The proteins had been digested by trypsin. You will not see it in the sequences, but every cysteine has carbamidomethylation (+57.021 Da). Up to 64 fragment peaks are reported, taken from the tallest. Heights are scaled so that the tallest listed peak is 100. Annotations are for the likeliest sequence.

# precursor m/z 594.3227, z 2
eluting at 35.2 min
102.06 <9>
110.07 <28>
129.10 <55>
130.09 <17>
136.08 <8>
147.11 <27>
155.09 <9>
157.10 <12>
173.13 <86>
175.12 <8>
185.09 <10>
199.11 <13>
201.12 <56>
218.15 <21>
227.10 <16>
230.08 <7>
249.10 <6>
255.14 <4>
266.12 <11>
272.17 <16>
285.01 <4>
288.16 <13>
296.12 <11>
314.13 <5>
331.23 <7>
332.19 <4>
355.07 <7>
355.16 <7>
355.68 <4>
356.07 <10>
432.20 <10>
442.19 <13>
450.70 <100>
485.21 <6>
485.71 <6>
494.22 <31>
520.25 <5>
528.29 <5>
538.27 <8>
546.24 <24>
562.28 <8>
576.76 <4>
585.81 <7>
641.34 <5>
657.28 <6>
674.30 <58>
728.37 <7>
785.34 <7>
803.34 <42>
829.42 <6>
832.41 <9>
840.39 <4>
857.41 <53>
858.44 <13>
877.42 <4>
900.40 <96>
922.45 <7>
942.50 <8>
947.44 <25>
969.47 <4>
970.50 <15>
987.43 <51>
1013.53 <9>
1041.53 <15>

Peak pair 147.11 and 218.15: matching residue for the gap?
They sit 71.04 apart, and that matches alanine (A) (residue mass 71.04).

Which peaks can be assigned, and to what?
y1 +K at 147.11; y2 +A at 218.15; y3 +I at 331.23; b5 at 641.34; b6 +S at 728.37; b7 +E at 857.41; b8 +I at 970.50; b9 +A at 1041.53; y1-H2O at 129.10; y1-NH3 at 130.09; y2-NH3 at 201.12; y9-H2O at 1013.53; b6-H2O²⁺ at 355.68; b7-NH3 at 840.39; a7 at 829.42; a8 at 942.50; parent-NH3²⁺ at 585.81; immonium E at 102.06

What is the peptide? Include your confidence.
RQELNSEIAK
Estimated probability: 0.99

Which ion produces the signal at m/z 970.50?
The peak at m/z 970.50 belongs to b8, i.e. the first 8 residues (RQELNSEI), charge 1+.

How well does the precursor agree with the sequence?
+0.2 ppm, based on a calculated m/z of 594.3226.

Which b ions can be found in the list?
b5, b6, b7, b8 and b9.